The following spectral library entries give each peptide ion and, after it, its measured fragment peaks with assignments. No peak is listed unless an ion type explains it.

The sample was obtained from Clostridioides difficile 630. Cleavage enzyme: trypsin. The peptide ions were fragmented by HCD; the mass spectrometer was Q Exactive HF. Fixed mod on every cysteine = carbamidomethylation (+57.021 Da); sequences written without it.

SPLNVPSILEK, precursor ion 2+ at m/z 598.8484
102.056 2 <imm E>
129.103 12 <y1-H2O+>
130.086 7 <y1-NH3+>
147.113 11 <y1+>
157.097 39 <a2+>
167.081 1 <b2-H2O+>
183.149 17 <int. PL-CO>
185.092 37 <b2+>
186.124 4 <int. NV-CO>
200.140 1 <int. LN-CO>
201.123 2 <int. SI>
211.144 10 <int. PL>
214.119 3 <int. NV>
228.134 11 <int. LN>
243.135 2 <int. LE>
258.145 9 <y2-H2O+>
270.182 1 <a3+>
276.156 8 <y2+>
280.166 22 <b3-H2O+>
298.176 29 <b3+>
311.174 1 <int. NVP>
325.187 13 <int. PLN>
384.226 1 <a4+>
389.239 13 <y3+>
394.206 1 <b4-H2O+>
395.192 8 <b4-NH3+>
411.260 10 <int. PSIL>
412.218 26 <b4+>
424.255 4 <int. PLNV>
483.293 8 <a5+>
493.280 4 <b5-H2O+>
494.260 6 <b5-NH3+>
502.324 4 <y4+>
511.288 13 <b5+>
540.302 10 <int. PSILE>
546.820 2 <y10-NH3++>
555.332 6 <y10++>
589.357 6 <y5+>
668.400 4 <y6-H2O+>
686.409 100 <y6+>
695.373 1 <b7+>
785.477 20 <y7+>
808.455 2 <b8+>
899.520 36 <y8+>
995.582 2 <y9-NH3+>
1012.606 20 <y9+>
Match confidence: 99%

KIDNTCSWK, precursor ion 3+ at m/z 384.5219
129.103 100 <y1-H2O+>
130.087 43 <y1-NH3+>
133.043 17 <imm C(cam)>
147.113 44 <y1+>
159.092 32 <imm W>
214.191 3 <a2+>
224.175 10 <b2-H2O+>
225.160 7 <b2-NH3+>
230.078 8 <int. DN>
242.187 9 <b2+>
246.124 19 <int. SW-CO>
248.070 4 <int. CS>
262.086 3 <int. TC>
274.119 12 <int. SW>
277.650 10 <b5-H2O++>
278.143 3 <b5-NH3++>
313.114 3 <int. DNT-H2O>
316.163 3 <y2-NH3+>
331.125 4 <int. DNT>
333.193 28 <y2+>
339.203 9 <b3-H2O+>
340.186 7 <b3-NH3+>
341.156 2 <y5++>
343.164 2 <int. IDN>
357.215 11 <b3+>
420.225 49 <y3+>
453.248 3 <b4-H2O+>
454.225 10 <b4-NH3+>
471.255 14 <b4+>
554.291 6 <b5-H2O+>
563.227 6 <y4-NH3+>
572.302 9 <b5+>
580.256 33 <y4+>
681.299 7 <y5+>
Match confidence: 99%